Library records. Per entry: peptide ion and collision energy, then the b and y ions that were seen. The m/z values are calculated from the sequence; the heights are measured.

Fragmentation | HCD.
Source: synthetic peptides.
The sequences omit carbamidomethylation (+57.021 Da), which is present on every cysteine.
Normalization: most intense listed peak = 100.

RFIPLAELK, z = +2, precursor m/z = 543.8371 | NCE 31
(147.113 : 32) y1
(257.660 : 4) b4^2+
(260.197 : 42) y2
(314.202 : 1) b5^2+
(349.721 : 5) b6^2+
(389.239 : 3) y3
(414.242 : 2) b7^2+
(417.261 : 11) b3
(460.277 : 4) y4
(514.314 : 3) b4
(627.398 : 16) b5
(670.413 : 12) y6
(698.435 : 28) b6
(827.477 : 100) b7
(930.566 : 3) y8
(940.561 : 28) b8

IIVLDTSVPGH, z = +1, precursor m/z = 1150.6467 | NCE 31
(156.077 : 30) y1
(213.098 : 9) y2
(227.175 : 17) b2
(310.151 : 100) y3
(326.244 : 22) b3
(409.219 : 10) y4
(439.328 : 8) b4
(554.355 : 9) b5
(655.403 : 5) b6
(742.435 : 5) b7

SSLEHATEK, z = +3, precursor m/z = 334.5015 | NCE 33
(147.113 : 100) y1
(175.071 : 21) b2
(276.155 : 23) y2
(293.153 : 50) y5^2+
(357.674 : 9) y6^2+
(377.203 : 55) y3
(414.217 : 11) y7^2+
(448.240 : 72) y4
(585.299 : 51) y5
(714.342 : 37) y6

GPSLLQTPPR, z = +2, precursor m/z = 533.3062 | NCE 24
(155.081 : 15) b2
(175.119 : 6) y1
(242.114 : 23) b3
(272.172 : 11) y2
(355.198 : 22) b4
(356.211 : 3) y6^2+
(369.224 : 85) y3
(412.753 : 4) y7^2+
(468.282 : 28) b5
(470.272 : 59) y4
(504.795 : 11) y9^2+
(596.340 : 18) b6
(598.331 : 100) y5
(697.388 : 21) b7
(711.415 : 84) y6
(794.441 : 1) b8
(824.499 : 19) y7
(911.531 : 32) y8

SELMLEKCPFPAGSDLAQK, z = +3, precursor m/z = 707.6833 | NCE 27
(147.113 : 16) y1
(217.082 : 25) b2
(330.166 : 23) b3
(443.735 : 44) y9^2+
(461.206 : 11) b4
(544.759 : 6) b9^2+
(702.339 : 30) b12^2+
(709.858 : 7) y13^2+
(718.373 : 16) y7
(774.365 : 17) b14^2+
(774.380 : 17) y14^2+
(789.410 : 33) y8
(830.922 : 14) y15^2+
(831.428 : 16) b7
(886.463 : 100) y9
(896.442 : 14) y16^2+
(952.984 : 12) y17^2+
(987.969 : 6) b18^2+
(991.459 : 22) b8
(1130.584 : 9) y11
(1235.580 : 11) b10

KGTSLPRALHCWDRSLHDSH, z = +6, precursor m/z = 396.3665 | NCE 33
(156.077 : 100) y1
(186.124 : 3) b2
(243.109 : 43) y2
(248.101 : 9) y4^2+
(284.475 : 3) y7^3+
(287.171 : 1) b3
(304.643 : 1) y5^2+
(358.136 : 22) y3
(370.724 : 2) b7^2+
(374.203 : 4) b4
(384.844 : 3) y9^3+
(406.243 : 2) b8^2+
(426.210 : 6) y7^2+
(438.188 : 8) y10^3+
(462.785 : 3) b9^2+
(483.723 : 7) y8^2+
(483.874 : 5) y11^3+
(495.195 : 8) y4
(508.258 : 1) b13^3+
(545.248 : 2) y13^3+
(576.763 : 10) y9^2+
(597.281 : 2) y14^3+
(608.279 : 2) y5
(629.632 : 22) y15^3+
(656.778 : 12) y10^2+
(695.311 : 1) y6
(696.338 : 3) y17^3+